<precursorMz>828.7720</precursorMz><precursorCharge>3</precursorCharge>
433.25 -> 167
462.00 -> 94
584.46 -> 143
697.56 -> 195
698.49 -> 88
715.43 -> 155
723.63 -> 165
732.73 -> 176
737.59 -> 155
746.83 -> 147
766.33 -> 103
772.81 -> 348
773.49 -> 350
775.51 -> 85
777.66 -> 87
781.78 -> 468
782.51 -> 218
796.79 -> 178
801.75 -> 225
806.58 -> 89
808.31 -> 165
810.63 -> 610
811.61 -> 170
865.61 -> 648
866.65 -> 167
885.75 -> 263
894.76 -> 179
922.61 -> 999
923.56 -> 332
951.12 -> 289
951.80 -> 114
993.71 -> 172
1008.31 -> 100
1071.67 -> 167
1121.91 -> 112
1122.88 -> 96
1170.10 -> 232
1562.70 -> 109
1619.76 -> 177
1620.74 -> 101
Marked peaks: {"584.46": "y(5)", "697.56": "y(6) +I", "865.61": "y(8) +PA", "433.25": "y(8)++", "922.61": "y(9) +G", "462.00": "y(9)++", "993.71": "y(10) +A", "1071.67": "y(21)++", "715.43": "b(8)", "746.83": "b(15)++", "1562.70": "b(16) +A", "1619.76": "b(17) +G", "810.63": "b(17)++", "894.76": "b(19)++ +PA", "951.12": "b(20)++ +I", "1008.31": "b(21)++ +N", "737.59": "b(15)-H2O++", "772.81": "b(16)-H2O++", "781.78": "y(23)+++ or b(16)++", "885.75": "y(17)++ or b(19)-H2O++", "698.49": "y(6) iso1", "866.65": "y(8) iso1", "923.56": "y(9) iso1", "1620.74": "b(17) iso1"}
Rank 1: AAVTGDTVGDPYKDTAGPAINPLIK, strong, 90%
Calculated mass: 2483.2908 Da
Mass error: +1.4 ppm
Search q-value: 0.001
Stretches of unproven order: A1-T4, G5-V8, G9-T15, P18-A19, P22-K25

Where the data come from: Protease: trypsin. Instrument and fragmentation method: LTQ Orbitrap Elite, CID. Expect fragment mass errors of up to 0.5 m/z.